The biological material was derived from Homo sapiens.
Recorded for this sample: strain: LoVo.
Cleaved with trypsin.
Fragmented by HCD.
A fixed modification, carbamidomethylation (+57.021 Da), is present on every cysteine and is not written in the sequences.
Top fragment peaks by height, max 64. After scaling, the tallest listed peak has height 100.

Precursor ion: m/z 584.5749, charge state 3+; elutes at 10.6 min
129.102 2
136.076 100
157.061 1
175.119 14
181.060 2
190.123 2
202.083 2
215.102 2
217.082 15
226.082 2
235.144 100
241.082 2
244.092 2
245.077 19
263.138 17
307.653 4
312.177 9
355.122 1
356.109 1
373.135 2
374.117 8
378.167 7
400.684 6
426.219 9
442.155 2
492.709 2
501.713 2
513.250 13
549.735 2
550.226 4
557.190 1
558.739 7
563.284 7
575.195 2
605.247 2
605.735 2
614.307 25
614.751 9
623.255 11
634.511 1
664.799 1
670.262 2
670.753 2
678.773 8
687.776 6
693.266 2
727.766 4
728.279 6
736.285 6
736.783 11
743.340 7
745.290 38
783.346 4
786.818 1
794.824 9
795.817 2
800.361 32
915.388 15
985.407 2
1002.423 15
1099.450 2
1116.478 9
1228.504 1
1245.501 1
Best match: YVDEENSDGETSNHR [confident]
Mods: none
Chemical formula: C69H102N22O32
Mass error: -0.1 ppm
Protein's organism: Homo sapiens
Assigned peaks:
* 136.076 = imm(Y)
* 175.119 = y1
* 202.083 = int(NS)
* 215.102 = int(VD)
* 217.082 = int(DE-CO)
* 226.082 = int(EN-H2O)
* 235.144 = a2
* 244.092 = int(EN)
* 245.077 = int(DE)
* 263.138 = b2
* 307.653 = y5++
* 312.177 = y2
* 355.122 = int(EEN-H2O)
* 356.109 = int(DEE-H2O)
* 373.135 = int(EEN)
* 374.117 = int(DEE)
* 378.167 = b3
* 400.684 = y7++
* 426.219 = y3
* 492.709 = y9-H2O++
* 501.713 = y9++
* 513.250 = y4
* 549.735 = y10-H2O++
* 550.226 = y10-NH3++
* 558.739 = y10++
* 623.255 = y11++
* 678.773 = y12-H2O++
* 687.776 = y12++
* 736.285 = y13-H2O++
* 736.783 = y13-NH3++
* 743.340 = y6
* 745.290 = y13++
* 794.824 = y14++
* 800.361 = y7
* 915.388 = y8
* 1002.423 = y9
* 1245.501 = y11